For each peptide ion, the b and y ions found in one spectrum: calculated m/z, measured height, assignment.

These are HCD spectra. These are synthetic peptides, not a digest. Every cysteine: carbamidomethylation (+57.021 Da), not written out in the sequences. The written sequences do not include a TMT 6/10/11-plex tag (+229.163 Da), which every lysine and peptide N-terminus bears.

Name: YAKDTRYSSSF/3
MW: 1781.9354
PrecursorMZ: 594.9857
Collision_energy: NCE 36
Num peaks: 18
166.0863 15 y1
253.1183 11 y2
340.1503 1 y3
393.2336 8 b1
411.2679 6 b3++
464.2707 3 b2
468.7814 100 b4++
519.3052 7 b5++
597.3558 3 b6++
660.3433 3 y9++
695.8618 12 y10++
722.4034 2 b8++
746.3468 3 y6
765.9195 2 b9++
809.4355 2 b10++
847.3945 72 y7
936.5555 2 b4
962.4214 3 y8

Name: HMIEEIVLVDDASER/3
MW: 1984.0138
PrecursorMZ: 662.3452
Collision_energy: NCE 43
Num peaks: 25
175.1190 56 y1
184.1182 1 b1++
249.6384 12 b2++
304.1616 7 y2
306.1805 22 b3++
367.2291 91 b1
370.7018 66 b4++
391.1936 8 y3
435.2231 82 b5++
462.2307 86 y4
491.7651 5 b6++
498.2696 100 b2
577.2576 45 y5
611.3537 40 b3
623.3197 1 y11++
692.2845 33 y6
740.3962 45 b4
791.3530 33 y7
841.4371 15 b13++
869.4388 77 b5
904.4371 25 y8
982.5229 14 b6
1003.5055 12 y9
1081.5913 3 b7
1116.5895 2 y10

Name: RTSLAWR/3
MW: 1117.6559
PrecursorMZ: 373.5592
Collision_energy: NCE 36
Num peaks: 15
175.1190 100 y1
193.6393 8 b1++
244.1631 3 b2++
287.6791 8 b3++
344.2212 8 b4++
361.1983 20 y2
379.7397 23 b5++
432.2354 48 y3
472.7794 6 b6++
545.3195 19 y4
574.3510 3 b3
632.3515 12 y5
687.4351 5 b4
733.3992 7 y6
758.4722 7 b5

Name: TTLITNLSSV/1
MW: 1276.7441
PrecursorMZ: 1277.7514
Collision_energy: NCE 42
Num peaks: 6
331.2179 42 b1
432.2656 100 b2
545.3496 68 b3
658.4337 23 b4
759.4814 9 b5
873.5243 5 b6